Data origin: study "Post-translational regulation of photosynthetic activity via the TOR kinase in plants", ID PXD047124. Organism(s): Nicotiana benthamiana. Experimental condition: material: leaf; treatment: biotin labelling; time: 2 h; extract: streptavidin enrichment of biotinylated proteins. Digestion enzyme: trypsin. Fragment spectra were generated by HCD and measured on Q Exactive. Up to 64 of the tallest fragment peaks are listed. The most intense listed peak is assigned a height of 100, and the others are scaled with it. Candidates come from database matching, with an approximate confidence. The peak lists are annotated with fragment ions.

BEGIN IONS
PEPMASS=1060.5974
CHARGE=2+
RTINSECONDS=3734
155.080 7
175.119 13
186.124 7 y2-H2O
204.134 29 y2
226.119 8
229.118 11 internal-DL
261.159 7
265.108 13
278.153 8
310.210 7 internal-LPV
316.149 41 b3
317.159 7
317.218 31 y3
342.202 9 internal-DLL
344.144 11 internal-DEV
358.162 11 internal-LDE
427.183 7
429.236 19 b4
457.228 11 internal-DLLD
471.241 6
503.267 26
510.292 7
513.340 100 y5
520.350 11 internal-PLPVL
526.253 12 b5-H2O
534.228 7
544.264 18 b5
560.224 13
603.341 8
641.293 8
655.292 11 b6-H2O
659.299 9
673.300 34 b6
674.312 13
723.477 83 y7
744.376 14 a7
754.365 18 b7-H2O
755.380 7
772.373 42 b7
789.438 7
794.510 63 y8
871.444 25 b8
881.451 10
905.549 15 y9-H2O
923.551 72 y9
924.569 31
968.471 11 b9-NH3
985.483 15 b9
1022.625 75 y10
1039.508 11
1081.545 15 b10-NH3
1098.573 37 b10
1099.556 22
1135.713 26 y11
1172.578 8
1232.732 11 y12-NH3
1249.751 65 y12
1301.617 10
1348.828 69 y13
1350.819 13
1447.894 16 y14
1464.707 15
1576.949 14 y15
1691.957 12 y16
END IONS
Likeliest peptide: SDLLDEVVNLVEAPLPVLGK, 99%
Modifications: none
Elemental formula: C96H162N22O31
Share of listed intensity explained: 78%
Backbone bonds with an ion: 14 of 19
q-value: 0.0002
Neutral mass: 2119.180 Da
Order not fixed by the main ion series: S1-L3, P14-L15, P16-V17, G19-K20